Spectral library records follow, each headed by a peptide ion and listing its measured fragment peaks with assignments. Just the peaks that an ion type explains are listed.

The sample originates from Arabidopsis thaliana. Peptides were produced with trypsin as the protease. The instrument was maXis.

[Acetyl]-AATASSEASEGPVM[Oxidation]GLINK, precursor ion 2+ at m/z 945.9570
Peak: 339.167, Intensity: 50 [b(4)-H2O] / Peak: 357.175, Intensity: 50 [b(4)] / Peak: 374.240, Intensity: 36 [y(3)] /
Peak: 444.209, Intensity: 46 [b(5)] / Peak: 513.228, Intensity: 32 [b(6)-H2O] / Peak: 544.352, Intensity: 16 [y(5)] /
Peak: 642.272, Intensity: 100 [b(7)-H2O] / Peak: 660.280, Intensity: 30 [b(7)] / Peak: 672.320, Intensity: 45 [y(13)-NH3(2+)] /
Peak: 691.377, Intensity: 34 [y(6)] / Peak: 731.318, Intensity: 52 [b(8)] / Peak: 887.497, Intensity: 34 [y(8)] /
Peak: 936.949, Intensity: 27 [prec-H2O(2+)] / Peak: 1073.575, Intensity: 14 [y(10)] / Peak: 1160.599, Intensity: 40 [y(11)] /
Peak: 1231.634, Intensity: 58 [y(12)] / Peak: 1534.739, Intensity: 44 [y(15)]
Confidence in the match: confident, 99%